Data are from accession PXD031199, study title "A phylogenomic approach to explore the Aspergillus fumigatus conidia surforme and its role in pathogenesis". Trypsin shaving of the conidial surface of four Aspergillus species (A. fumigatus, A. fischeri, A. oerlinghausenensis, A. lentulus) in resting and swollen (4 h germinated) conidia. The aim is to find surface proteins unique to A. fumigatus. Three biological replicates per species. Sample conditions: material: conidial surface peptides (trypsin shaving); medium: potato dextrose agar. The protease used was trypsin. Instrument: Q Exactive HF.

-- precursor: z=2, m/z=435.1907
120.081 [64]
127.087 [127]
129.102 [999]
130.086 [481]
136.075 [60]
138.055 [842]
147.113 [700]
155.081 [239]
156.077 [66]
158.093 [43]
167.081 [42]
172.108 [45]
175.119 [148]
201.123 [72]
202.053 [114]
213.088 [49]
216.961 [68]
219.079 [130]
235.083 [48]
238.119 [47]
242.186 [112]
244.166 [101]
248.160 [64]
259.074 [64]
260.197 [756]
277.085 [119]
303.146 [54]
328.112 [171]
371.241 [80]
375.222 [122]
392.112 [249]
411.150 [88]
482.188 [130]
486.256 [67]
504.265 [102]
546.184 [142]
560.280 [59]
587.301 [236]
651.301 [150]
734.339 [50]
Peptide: AM[Oxidation]M[Oxidation]EDLK
Match confidence: 99%
Mods: oxidation on M2 and oxidation on M3
Elemental formula: C34H60N8O14S2
Calculated monoisotopic mass: 868.3670 Da
Mass error: -0.2 ppm
Bonds covered: 5 of 6
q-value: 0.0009
Measured neutral mass: 868.367 Da
Interpreted peaks: [(129.10, "y1-H2O"), (130.09, "y1-NH3"), (147.11, "y1"), (155.08, "b2-CH4SO"), (219.08, "b2"), (242.19, "y2-H2O"), (260.20, "y2"), (375.22, "y3"), (392.11, "internal M[Oxidation]ED"), (486.26, "y4-H2O"), (504.27, "y4"), (546.18, "b5-CH4SO"), (587.30, "y5-CH4SO"), (651.30, "y5"), (734.34, "y6-CH4SO")]